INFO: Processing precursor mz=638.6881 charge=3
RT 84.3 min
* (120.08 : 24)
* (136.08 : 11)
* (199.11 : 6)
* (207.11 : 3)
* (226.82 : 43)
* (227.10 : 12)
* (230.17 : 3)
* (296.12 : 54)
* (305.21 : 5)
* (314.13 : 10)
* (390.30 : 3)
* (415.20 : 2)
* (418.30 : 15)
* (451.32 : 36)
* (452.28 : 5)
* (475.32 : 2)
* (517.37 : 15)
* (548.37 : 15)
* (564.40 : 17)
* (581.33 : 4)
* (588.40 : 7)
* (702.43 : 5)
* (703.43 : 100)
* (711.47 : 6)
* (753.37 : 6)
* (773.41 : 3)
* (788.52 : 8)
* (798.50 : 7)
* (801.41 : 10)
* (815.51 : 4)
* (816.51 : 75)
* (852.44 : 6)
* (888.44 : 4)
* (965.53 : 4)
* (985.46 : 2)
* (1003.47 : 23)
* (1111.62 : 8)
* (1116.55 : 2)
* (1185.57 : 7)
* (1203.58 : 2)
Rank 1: (+304.21)-FEGYSDLSFIK(+304.21) 0.99
Modified residues: a TMTpro tag on the N-terminus and a TMTpro tag on K11
Elemental formula: C78[13C]14H138N14[15N]4O25
Mass error: -0.4 ppm
Matched intensity: 29%
Bond coverage: 9 of 10
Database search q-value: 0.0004
Organism: Bdellovibrio bacteriovorus
Precursor neutral mass: 1913.042 Da
Order not fixed by the main ion series: G3-Y4
Identified fragments: 120.08 immonium F; 136.08 immonium Y; 305.21 whole tag; 451.32 y1; 452.28 b1; 564.40 y2; 581.33 b2; 711.47 y3; 773.41 a4; 798.50 y4; 801.41 b4; 888.44 b5; 985.46 b6-H2O; 1003.47 b6; 1116.55 b7; 1185.57 b8-H2O; 1203.58 b8

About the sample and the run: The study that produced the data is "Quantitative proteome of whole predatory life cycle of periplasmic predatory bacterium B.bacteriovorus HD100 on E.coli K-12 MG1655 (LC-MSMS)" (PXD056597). Species of origin: Bdellovibrio bacteriovorus HD100. Experimental condition: strain: HD100 and K-12 MG1655; material: cell pellet; genotype: wild type; medium: Ca/HEPES buffer. Digestion: trypsin. Measured on Orbitrap Fusion Lumos.